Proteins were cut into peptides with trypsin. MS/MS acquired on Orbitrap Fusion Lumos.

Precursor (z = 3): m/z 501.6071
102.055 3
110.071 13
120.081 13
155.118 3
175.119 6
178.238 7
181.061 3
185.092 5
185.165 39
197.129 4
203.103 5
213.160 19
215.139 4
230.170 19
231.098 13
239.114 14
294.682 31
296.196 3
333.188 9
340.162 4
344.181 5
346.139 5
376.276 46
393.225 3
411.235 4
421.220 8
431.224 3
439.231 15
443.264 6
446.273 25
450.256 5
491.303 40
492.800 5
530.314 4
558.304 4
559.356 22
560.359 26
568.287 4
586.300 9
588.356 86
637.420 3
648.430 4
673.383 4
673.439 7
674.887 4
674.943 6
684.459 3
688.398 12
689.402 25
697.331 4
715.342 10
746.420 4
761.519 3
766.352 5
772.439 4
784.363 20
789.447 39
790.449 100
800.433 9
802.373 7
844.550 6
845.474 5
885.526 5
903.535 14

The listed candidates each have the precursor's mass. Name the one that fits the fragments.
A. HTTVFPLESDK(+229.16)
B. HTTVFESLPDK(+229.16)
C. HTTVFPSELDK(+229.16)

Option B. Matched b and y ions stand at 6 for A, 10 for B and 6 for C.

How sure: very high, 99%
Peak identities:
  376.276 y1
  491.303 y2
  588.356 y3
  294.682 y3 2+
  239.114 b2
  340.162 b3
  439.231 b4
  586.300 b5
  715.342 b6
  802.373 b7
  450.256 y6-H2O 2+
  421.220 b4-H2O
  568.287 b5-H2O
  697.331 b6-H2O
  784.363 b7-H2O
  411.235 a4
  558.304 a5
  102.055 E immonium
  110.071 H immonium
  120.081 F immonium
  230.170 intact tag